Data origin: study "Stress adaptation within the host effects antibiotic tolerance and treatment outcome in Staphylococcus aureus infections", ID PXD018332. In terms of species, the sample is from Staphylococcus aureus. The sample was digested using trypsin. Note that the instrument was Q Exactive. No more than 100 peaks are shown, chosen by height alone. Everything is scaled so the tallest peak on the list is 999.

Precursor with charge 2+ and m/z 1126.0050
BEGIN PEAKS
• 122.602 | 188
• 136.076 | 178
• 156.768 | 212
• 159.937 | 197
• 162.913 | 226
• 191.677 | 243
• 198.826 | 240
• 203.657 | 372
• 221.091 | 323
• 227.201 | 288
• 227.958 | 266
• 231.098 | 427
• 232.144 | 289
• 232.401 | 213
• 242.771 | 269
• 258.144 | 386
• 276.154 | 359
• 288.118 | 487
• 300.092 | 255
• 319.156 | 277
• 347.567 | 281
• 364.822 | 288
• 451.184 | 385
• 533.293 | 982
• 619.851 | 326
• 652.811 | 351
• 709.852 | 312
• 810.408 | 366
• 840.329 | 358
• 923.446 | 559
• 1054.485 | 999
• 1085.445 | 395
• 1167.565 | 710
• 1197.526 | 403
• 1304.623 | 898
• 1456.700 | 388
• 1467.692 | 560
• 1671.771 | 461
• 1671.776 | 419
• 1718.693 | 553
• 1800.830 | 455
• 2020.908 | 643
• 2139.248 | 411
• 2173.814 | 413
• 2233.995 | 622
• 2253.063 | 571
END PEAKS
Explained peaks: y2 +EK 276.154; y5 +GTV 533.293; y8 +NFE 923.446; y9 +M 1054.485; y10 +L 1167.565; y11 +H 1304.623; y11^2 652.811; y12 +Y 1467.692; y14 +GF 1671.776; y15 +E 1800.830; y17 +GY 2020.908; b2 +TE 231.098; b3 +G 288.118; b4 +Y 451.184; b10 1197.526; b14 1718.693; y2-H2O 258.144; internal GY 221.091; immonium Y 136.076
First choice: TEGYEGFYHLMNFEGTVEK (very high)
Modified residues: none; Theoretical neutral mass: 2249.9939 Da; Precursor mass error: +0.7 ppm; Share of listed intensity explained: 54%; Backbone bonds with an ion: 11 of 18; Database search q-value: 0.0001; Taxon: Staphylococcus aureus; Measured neutral mass: 2249.995 Da; Order not shown by the fragments: T1-E2, G6-F7, N12-E14, G15-V17, E18-K19